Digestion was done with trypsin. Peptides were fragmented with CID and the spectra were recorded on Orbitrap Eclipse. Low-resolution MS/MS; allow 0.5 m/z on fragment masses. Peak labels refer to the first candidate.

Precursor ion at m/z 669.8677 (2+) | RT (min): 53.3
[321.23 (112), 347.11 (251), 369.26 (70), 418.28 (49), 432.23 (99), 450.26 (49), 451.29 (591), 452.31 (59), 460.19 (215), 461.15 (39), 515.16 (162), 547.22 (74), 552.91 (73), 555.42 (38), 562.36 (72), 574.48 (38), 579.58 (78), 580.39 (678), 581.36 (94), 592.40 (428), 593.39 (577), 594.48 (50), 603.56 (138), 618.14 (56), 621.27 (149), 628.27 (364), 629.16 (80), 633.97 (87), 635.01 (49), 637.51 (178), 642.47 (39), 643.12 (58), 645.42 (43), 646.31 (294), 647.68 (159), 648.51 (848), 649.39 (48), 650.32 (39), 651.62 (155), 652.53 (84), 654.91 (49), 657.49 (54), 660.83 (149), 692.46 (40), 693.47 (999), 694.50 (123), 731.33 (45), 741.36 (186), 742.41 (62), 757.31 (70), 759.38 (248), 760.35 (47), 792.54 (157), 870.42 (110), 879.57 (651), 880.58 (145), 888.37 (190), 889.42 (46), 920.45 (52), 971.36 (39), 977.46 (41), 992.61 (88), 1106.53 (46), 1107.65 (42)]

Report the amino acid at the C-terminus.
Lysine, written K.

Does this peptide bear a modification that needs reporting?
Yes: carbamidomethylation on C1 and a TMTpro tag on K9.

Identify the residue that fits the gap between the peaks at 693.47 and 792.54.
The gap is 99.07, which matches valine (V), residue mass 99.07.

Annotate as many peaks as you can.
451.29 -> y1+ +K(tmtpro) | 580.39 -> y2+ +E | 693.47 -> y3+ +L | 792.54 -> y4+ +V | 879.57 -> y5+ +S | 992.61 -> y6+ +I | 347.11 -> b3+ +C(cam)DA | 460.19 -> b4+ +I | 547.22 -> b5+ +S | 646.31 -> b6+ +V | 759.38 -> b7+ +L | 888.37 -> b8+ +E | 562.36 -> y2-H2O+ | 628.27 -> b6-H2O+ | 741.36 -> b7-H2O+ | 870.42 -> b8-H2O+ | 432.23 -> a4+ | 660.83 -> precursor-H2O++ | 452.31 -> y1+ isotope | 461.15 -> b4+ isotope | 581.36 -> y2+ isotope | 629.16 -> b6-H2O+ isotope | 694.50 -> y3+ isotope | 742.41 -> b7-H2O+ isotope | 760.35 -> b7+ isotope | 880.58 -> y5+ isotope | 889.42 -> b8+ isotope

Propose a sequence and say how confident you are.
* C(cam)DAISVLEK(tmtpro) (confident, 99%)